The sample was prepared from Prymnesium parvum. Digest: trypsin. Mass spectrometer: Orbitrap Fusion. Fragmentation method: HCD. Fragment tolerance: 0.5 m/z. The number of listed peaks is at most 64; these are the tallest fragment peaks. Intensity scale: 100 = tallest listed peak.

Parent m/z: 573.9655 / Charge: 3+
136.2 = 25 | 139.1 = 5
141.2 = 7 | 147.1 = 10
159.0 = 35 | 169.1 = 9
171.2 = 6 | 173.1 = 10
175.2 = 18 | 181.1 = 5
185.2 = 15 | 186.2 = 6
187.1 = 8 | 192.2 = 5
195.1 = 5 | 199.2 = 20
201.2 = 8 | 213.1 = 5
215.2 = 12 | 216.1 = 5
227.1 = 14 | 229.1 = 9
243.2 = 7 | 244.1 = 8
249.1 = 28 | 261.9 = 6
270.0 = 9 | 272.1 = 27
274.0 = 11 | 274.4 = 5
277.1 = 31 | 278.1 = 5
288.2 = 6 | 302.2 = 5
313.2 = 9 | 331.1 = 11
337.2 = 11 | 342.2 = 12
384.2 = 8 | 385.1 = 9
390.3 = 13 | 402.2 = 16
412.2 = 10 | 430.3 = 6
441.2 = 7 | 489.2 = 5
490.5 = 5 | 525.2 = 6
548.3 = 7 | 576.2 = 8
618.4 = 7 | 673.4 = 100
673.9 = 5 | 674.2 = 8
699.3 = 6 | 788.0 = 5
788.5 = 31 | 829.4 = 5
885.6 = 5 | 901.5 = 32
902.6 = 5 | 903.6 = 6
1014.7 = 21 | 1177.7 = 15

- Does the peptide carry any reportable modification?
  Nope.

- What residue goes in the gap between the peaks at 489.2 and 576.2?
  The observed gap, 87.0, agrees with the residue mass of serine (S), 87.0.

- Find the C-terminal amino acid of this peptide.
  R, that is, arginine.

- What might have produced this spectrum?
  1. SADGVLYLIDPSEGKR [firm, 99%]

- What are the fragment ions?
  y1: 175.2
y4: 489.2
y5: 576.2
y6: 673.4
y6++: 337.2
y7: 788.5
y8: 901.5
y9: 1014.7
y10: 1177.7
b2: 159.0
b3: 274.0
b4: 331.1
b5: 430.3
b6++: 272.1
y3-H2O: 342.2
b2-H2O: 141.2
b4-H2O: 313.2
b5-H2O: 412.2
b6-H2O: 525.2
a5: 402.2
immonium Y: 136.2
y8 M+1: 902.6